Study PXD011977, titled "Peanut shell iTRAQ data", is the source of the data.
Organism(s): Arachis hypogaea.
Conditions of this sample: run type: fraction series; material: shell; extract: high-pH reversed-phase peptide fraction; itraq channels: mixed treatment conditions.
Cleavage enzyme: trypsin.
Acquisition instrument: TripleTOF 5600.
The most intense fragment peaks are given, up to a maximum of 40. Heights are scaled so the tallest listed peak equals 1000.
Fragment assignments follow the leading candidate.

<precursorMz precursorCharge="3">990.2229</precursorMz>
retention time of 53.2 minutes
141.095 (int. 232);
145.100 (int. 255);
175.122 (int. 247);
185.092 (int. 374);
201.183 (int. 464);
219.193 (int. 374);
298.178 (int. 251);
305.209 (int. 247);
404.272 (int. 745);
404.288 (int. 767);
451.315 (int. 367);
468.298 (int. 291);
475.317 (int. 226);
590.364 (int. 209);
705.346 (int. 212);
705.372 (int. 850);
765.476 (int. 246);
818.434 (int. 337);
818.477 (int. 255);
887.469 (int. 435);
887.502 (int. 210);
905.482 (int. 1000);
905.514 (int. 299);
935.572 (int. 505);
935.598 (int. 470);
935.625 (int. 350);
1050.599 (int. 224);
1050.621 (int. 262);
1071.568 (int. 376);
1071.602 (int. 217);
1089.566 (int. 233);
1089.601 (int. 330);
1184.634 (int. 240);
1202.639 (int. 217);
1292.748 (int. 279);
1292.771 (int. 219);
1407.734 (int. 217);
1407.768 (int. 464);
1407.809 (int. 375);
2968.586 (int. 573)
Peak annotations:
y1 175.122
y4 765.476
y6 935.598
y6²⁺ 468.298
y7 1050.621
y9 1292.748
y10 1407.768
b1 404.288
b2 475.317
b4 705.372
b6 905.482
b8 1089.566
b9 1202.639
b6-H2O 887.469
b8-H2O 1071.568
b9-H2O 1184.634
SP internal 185.092
whole tag 305.209
Shortlist:
1. [+304.2054]-VADDLSPSIVFIDEIDAVGTK[+304.2054]R [near certain]
Mods: an iTRAQ 8-plex tag on the N-terminus and an iTRAQ 8-plex tag on K21
Formula: C118[13C]14H218N32[15N]2O42
Theoretical neutral mass: 2967.6378 Da
Precursor mass error: +3.0 ppm
Measured neutral mass: 2967.647 Da